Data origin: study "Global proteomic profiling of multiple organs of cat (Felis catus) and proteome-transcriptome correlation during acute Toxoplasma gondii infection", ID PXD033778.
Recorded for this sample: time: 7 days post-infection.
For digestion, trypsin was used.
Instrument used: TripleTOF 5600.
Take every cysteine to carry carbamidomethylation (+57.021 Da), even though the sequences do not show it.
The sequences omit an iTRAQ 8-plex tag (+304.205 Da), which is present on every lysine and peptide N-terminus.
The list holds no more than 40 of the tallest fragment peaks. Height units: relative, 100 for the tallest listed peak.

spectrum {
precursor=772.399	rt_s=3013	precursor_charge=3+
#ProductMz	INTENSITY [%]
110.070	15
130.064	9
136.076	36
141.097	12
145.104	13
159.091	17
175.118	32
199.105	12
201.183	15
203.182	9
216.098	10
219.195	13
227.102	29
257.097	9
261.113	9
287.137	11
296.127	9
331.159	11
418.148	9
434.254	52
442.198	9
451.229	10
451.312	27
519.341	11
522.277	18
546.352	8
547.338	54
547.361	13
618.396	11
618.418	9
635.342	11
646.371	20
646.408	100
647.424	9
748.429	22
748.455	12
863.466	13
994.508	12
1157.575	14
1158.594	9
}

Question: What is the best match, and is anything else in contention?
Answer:
1) ELVPESQAYMDLLAFER - 99%

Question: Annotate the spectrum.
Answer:
136.076: Imm-Y
175.118: y1
199.105: internal PE-CO
216.098: internal SQ
227.102: internal PE
287.137: y2-NH3
434.254: b1
451.229: y3
519.341: a2
522.277: y4
547.338: b2
618.418: a3
635.342: y5
646.408: b3
748.429: y6
863.466: y7
994.508: y8
1157.575: y9

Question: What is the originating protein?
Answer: DM2 domain-containing protein (SMARCD1, A0ABI8AAV0), residues 139 to 155; number of other genes with the same peptide: 2.

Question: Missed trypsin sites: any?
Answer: No, none.

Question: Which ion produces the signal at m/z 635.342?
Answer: The ion y5 gives the peak at m/z 635.342; it corresponds to the last 5 residues (LAFER), charge 1+.

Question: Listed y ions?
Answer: y1, y3, y4, y5, y6, y7, y8 and y9.